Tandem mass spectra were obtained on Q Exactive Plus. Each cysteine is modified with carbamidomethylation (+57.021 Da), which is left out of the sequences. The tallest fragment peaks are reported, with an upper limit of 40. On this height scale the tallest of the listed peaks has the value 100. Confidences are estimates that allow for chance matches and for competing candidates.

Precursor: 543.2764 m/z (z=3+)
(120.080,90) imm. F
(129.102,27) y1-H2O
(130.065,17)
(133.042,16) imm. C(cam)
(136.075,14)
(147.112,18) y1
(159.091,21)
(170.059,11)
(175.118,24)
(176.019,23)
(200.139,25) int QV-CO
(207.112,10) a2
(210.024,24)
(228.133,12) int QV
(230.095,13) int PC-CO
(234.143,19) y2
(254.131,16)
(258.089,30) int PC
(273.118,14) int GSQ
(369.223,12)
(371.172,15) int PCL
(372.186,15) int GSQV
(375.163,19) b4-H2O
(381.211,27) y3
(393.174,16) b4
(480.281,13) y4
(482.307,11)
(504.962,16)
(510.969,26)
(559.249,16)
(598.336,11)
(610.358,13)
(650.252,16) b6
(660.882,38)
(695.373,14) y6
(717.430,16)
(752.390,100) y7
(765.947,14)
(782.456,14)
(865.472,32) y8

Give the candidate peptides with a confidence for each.
FSSAPCLLGSQVFSK (prob. 0.99)

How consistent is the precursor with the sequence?
Error in ppm: -0.1 (calculated m/z 543.2765).

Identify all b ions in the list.
b4 and b6.

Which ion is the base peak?
m/z: 752.390 | Ion: y7 | Description: the last 7 residues (GSQVFSK), charge 1+

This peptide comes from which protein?
E3 ubiquitin-protein ligase TRIM35 (Trim35, Q8C006), residues 339 to 353.